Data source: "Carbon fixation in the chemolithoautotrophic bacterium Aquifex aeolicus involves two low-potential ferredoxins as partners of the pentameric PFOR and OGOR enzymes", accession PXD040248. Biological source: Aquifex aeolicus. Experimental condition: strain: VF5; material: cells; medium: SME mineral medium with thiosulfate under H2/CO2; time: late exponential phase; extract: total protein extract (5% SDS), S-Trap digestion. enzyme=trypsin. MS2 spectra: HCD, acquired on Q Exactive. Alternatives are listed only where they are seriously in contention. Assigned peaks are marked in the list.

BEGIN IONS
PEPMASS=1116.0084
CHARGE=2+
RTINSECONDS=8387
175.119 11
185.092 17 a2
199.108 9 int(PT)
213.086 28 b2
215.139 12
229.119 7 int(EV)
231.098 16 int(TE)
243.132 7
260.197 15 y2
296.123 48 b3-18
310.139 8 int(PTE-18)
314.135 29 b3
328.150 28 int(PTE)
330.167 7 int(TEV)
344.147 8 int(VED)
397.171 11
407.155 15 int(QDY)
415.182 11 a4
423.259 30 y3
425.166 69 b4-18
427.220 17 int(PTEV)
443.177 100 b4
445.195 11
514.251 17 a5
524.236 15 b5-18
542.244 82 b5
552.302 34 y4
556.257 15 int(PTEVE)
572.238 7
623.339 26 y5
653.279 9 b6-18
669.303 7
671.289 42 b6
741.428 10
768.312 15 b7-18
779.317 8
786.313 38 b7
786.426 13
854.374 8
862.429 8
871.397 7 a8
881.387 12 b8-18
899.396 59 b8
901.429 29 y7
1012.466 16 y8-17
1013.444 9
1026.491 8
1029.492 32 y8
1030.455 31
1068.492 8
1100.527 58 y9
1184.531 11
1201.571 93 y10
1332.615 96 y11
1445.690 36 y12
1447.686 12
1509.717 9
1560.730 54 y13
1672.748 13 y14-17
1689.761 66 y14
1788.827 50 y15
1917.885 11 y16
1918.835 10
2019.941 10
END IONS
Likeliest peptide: DPTEVEDLMTAQDYAEYLK 0.99
Mods: none; Mass error: +1.6 ppm; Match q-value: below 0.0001; Observed mass: 2230.002 Da; Stretches of unproven order: D1-P2, D13-Y14, L18-K19